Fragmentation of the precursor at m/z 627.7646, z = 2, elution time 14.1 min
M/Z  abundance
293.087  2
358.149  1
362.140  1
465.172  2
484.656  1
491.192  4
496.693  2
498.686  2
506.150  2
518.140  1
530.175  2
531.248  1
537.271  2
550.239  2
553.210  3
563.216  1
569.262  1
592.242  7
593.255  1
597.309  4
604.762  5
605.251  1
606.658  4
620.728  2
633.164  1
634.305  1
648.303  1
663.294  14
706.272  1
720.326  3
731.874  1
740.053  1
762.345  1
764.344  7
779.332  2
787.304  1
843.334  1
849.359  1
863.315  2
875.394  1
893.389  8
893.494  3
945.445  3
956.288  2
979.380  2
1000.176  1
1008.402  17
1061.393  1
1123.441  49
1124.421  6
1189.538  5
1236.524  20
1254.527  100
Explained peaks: 491.19 y4, 592.24 y5 +T, 663.29 b5, 764.34 b6 +T, 893.39 b7 +E, 1008.40 b8 +D, 1123.44 b9 +D, 553.21 b9-H2O^2, 1254.53 precursor
Assignment: MDRM(+15.99)ITEDDI
Conf.: favoured, 70%
Not ruled out: M(+15.99)DRMITEDDI - outside chance, 30%
Organism: Caenorhabditis elegans

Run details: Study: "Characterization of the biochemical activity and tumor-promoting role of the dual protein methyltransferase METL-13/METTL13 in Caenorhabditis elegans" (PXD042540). Source organism: Caenorhabditis elegans. Mixed-stage worm extracts; EEF-1A enriched on strong cation exchange spin columns, gel band (~50 kDa) excised, in-gel chymotrypsin or Glu-C digestion, C18 desalting; nanoLC-MS/MS on Q Exactive or timsTOF Pro. Protease used: Glu-C.